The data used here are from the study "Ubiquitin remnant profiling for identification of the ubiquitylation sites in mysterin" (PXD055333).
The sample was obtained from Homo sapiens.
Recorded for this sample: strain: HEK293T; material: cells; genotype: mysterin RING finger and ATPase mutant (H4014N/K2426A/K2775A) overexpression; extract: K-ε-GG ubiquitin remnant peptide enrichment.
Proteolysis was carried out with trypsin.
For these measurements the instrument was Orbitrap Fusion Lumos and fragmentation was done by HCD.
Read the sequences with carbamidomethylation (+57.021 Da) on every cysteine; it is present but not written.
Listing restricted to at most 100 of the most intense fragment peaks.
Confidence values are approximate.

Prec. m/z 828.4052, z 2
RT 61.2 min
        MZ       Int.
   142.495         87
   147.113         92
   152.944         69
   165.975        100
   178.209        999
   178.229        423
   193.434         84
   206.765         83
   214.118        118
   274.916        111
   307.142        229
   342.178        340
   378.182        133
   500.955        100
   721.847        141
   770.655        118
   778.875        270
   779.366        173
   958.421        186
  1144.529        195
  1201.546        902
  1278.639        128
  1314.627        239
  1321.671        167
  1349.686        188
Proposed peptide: VNQIGSVTESLQACK + a sodium ion in place of a proton (+21.982 Da) (site open) 0.85
Measured neutral mass: 1654.796 Da
Fragment ions:
y1 147.113
y2 307.142
y3 378.182
y8 958.421
y10 1144.529
y11 1201.546
y12 1314.627
y13(2+) 721.847
y14(2+) 778.875
b2 214.118
b3 342.178
b12 1278.639
b13 1349.686
a13 1321.671